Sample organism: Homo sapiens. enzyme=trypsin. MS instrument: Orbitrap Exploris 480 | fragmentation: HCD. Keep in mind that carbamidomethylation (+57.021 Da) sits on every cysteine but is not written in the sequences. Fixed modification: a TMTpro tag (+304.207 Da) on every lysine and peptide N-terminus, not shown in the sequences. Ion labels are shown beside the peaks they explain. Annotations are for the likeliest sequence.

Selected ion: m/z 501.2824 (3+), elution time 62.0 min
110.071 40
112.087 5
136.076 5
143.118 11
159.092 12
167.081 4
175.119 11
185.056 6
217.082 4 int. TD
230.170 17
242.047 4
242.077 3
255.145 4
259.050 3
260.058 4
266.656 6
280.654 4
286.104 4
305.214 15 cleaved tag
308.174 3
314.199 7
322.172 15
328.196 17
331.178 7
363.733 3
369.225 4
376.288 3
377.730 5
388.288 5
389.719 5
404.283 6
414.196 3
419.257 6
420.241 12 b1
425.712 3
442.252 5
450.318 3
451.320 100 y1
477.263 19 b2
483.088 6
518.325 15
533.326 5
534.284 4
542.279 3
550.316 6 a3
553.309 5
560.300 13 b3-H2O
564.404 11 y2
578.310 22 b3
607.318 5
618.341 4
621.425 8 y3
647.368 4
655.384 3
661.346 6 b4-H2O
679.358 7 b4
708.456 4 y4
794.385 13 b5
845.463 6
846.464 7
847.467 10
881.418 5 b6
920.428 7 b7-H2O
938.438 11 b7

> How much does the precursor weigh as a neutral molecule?
The value is 1500.825 Da, the product of (m/z − 1.00728) and 3.

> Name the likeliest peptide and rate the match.
DGTTDSGIK (very strong)

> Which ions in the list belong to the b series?
b1, b2, b3, b4, b5, b6 and b7.